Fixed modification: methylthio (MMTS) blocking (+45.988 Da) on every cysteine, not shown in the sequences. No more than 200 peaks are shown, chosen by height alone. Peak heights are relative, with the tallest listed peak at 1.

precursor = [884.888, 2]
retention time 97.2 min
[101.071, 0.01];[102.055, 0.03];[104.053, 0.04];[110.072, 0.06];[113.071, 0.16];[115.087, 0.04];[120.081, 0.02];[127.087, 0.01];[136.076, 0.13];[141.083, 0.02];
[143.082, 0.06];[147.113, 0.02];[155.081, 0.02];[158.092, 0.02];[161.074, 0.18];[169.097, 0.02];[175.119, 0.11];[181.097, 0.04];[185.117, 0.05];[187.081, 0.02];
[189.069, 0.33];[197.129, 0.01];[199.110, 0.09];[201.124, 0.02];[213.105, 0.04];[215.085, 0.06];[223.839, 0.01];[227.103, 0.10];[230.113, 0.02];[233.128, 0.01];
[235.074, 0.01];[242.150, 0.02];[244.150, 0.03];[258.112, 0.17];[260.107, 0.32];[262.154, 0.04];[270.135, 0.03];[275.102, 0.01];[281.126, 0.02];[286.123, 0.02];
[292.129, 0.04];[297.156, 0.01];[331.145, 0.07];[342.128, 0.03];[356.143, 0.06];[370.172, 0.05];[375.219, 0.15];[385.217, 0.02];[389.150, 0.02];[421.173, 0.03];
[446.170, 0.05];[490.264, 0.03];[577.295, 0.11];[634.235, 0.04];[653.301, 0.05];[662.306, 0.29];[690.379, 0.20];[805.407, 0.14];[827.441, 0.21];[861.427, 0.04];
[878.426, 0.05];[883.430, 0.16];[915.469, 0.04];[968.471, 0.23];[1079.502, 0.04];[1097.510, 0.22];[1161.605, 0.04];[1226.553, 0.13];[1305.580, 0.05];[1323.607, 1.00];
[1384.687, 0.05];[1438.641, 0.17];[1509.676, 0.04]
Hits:
- GMAADPEEYDLSDLSR	99%
PTMs: none
Elemental formula: C73H113N19O30S
Monoisotopic mass: 1767.7621 Da
Explained intensity: 69%
Cleavages seen: 13 of 15
Protein's organism: Gallus gallus
Precursor neutral mass: 1767.761 Da
Explained peaks: 102.055 is immonium E | 104.053 is immonium M | 115.087 is int(AA-CO) | 136.076 is immonium Y | 143.082 is int(AA) | 158.092 is y1-NH3 | 161.074 is a2 | 175.119 is y1 | 189.069 is b2 | 199.110 is int(PE-CO) | 201.124 is int(LS) | 227.103 is int(PE) | 260.107 is b3 | 262.154 is y2 | 331.145 is b4 | 342.128 is int(DPE) | 389.150 is int(MAAD) | 446.170 is b5 | 490.264 is y4 | 577.295 is y5 | 634.235 is int(PEEYD) | 653.301 is y11-H2O++ | 662.306 is y11++ | 690.379 is y6 | 805.407 is y7 | 968.471 is y8 | 1079.502 is y9-H2O | 1097.510 is y9 | 1226.553 is y10 | 1323.607 is y11 | 1438.641 is y12 | 1509.676 is y13

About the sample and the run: The sample was taken from Gallus gallus. Recorded for this sample: strain: specific-pathogen-free White Leghorn; material: spleen; time: 4 days post-infection. The peptides come from proteins digested with trypsin. Which instrument? Q Exactive.